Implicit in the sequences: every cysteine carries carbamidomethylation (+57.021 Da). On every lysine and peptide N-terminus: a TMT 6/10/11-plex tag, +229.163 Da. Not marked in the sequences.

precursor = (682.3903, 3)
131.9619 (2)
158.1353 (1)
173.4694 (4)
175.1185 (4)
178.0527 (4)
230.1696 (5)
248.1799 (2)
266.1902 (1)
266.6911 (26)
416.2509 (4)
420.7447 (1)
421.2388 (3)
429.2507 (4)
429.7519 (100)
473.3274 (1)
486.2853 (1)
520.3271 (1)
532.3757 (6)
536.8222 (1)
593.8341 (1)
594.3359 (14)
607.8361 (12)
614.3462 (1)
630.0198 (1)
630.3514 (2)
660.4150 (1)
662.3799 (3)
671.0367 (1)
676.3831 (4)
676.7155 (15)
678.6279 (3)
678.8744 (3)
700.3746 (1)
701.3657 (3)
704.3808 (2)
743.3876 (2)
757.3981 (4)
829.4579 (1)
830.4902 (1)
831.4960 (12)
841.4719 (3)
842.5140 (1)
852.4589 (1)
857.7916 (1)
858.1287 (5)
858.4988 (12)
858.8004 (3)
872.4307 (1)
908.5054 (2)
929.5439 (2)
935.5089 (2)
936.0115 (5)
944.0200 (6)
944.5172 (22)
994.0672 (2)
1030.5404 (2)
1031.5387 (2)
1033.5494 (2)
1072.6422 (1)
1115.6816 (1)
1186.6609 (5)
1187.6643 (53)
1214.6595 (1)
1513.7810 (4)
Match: EKDLQDPNDKR - 0.99
Formula: C79[13C]12H152N21[15N]3O28
Precursor error: -1.5 ppm
Intensity explained: 71%
From protein: DM2 domain-containing protein (CTHT_0000310, G0RXT4)
Position in protein: 195-205
Organism: Chaetomium thermophilum
Observed mass: 2044.149 Da
Order not shown by the fragments: E1-D3, L4-Q5, P7-D9
Fragment ions: y5 2+ at 429.7519 | b6 at 1187.6643 | y2 2+ at 266.6911 | p-NH3 3+ at 676.7155 | b6 2+ at 594.3359 | y5 at 858.4988 | b3 at 831.4960 | y8 2+ at 607.8361 | y2 at 532.3757 | intact tag at 230.1696 | b3 2+ at 416.2509 | b9 2+ at 757.3981 | b9 at 1513.7810 | y1 at 175.1185 | p-H2O 3+ at 676.3831 | y5-NH3 at 841.4719 | y5-NH3 2+ at 421.2388 | y8 at 1214.6595 | b5 at 1072.6422 | b5 2+ at 536.8222 | y5-H2O 2+ at 420.7447

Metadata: Source species: Thermochaetoides thermophila. Sample conditions: strain: CGMCC 3.17990; material: mycelium; medium: CCM medium; time: 3 days growth; temperature: 30, 50 and 55 °C mixed in one TMT set; fraction: 10. Proteins were cut into peptides with trypsin. The instrument in this experiment was Q Exactive Plus; ions were fragmented by HCD.